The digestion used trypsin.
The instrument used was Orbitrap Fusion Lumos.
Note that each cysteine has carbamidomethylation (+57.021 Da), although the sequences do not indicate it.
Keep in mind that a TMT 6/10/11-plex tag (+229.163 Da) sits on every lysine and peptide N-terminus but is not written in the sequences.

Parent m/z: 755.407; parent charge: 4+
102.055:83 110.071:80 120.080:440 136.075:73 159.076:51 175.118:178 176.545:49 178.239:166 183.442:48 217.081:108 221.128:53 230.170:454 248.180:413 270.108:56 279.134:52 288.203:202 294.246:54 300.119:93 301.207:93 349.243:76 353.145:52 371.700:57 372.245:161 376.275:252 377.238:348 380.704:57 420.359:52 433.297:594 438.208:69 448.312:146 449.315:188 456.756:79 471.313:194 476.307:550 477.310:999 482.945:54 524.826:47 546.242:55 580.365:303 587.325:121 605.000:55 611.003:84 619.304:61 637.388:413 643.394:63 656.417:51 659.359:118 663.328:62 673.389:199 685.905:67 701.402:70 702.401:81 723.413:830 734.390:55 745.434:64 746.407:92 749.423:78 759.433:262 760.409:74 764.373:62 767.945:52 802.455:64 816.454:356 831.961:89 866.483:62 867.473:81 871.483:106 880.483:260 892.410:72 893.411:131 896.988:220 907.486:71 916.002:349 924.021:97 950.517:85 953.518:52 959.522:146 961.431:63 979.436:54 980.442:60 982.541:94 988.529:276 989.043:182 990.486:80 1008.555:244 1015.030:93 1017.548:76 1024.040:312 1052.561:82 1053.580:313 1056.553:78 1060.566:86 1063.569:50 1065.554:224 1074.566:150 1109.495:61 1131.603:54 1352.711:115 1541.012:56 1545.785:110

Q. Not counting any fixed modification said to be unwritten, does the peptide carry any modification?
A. No modification to report.

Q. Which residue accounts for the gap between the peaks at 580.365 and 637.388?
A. That is a gap of 57.023, so it matches glycine (G) (residue mass 57.021).

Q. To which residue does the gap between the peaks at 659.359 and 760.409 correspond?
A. Observed 101.050, residue mass 101.048, matched to threonine (T).

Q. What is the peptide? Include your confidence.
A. ATQETIDKTANQASETFSGFGK, secure

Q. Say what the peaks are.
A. 102.055 [immonium E] | 120.080 [immonium F] | 230.170 [intact tag] | 301.207 [b1] | 376.275 [y1] | 433.297 [y2] | 580.365 [y3] | 637.388 [y4] | 659.359 [b4] | 673.389 [b8²⁺] | 759.433 [b10²⁺] | 760.409 [b5] | 816.454 [b11²⁺] | 871.483 [y6] | 880.483 [b12²⁺] | 907.486 [b13-NH3²⁺] | 916.002 [b13²⁺] | 950.517 [b14-H2O²⁺] | 959.522 [b14²⁺] | 1015.030 [b15-H2O²⁺] | 1024.040 [b15²⁺] | 1065.554 [b16-H2O²⁺] | 1074.566 [b16²⁺]